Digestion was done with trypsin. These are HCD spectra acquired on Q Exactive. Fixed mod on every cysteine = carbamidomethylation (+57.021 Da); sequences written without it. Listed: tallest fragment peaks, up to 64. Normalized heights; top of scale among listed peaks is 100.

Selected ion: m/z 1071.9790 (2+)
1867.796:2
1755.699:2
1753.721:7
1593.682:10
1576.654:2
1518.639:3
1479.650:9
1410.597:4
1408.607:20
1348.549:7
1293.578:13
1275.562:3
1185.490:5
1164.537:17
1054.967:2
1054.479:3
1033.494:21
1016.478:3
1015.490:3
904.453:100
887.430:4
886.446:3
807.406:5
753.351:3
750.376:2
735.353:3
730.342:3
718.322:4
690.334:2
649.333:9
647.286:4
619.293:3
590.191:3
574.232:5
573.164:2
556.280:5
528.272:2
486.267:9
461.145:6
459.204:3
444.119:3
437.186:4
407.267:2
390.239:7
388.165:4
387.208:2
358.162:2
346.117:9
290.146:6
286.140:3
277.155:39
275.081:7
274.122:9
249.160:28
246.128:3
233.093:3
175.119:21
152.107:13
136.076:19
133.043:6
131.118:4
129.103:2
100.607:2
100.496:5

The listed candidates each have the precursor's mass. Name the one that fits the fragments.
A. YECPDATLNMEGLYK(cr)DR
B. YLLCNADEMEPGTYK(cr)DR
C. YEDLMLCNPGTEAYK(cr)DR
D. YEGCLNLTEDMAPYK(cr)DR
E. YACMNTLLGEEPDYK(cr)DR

(B)
Count the b and y ions that match: 4 for A, 18 for B, 4 for C, 6 for D and 4 for E.

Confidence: 0.99
Annotation: y7 904.453, b2 277.155, a2 249.160, y8 1033.494, y1 175.119, y11 1408.607, imm Y 136.076, y9 1164.537, y10 1293.578, y13 1593.682, y4 649.333, y12 1479.650, y3 486.267, internal-LC 274.122, internal-CNA 346.117, internal-CN 275.081, b3 390.239, y14 1753.721, y2 290.146, imm C(cam) 133.043, internal-CNAD 461.145, y6 807.406, y7-NH3 887.430, y10 2+ 647.286, b6-NH3 718.322, internal-LCN 388.165, internal-PGTYK(cr)D 730.342, y7-H2O 886.446, y8-H2O 1015.490, y10-H2O 1275.562, y8-NH3 1016.478, b6 735.353, internal-LCNA 459.204, internal-LC-CO 246.128, y5 750.376, y13-NH3 1576.654, internal-LLC 387.208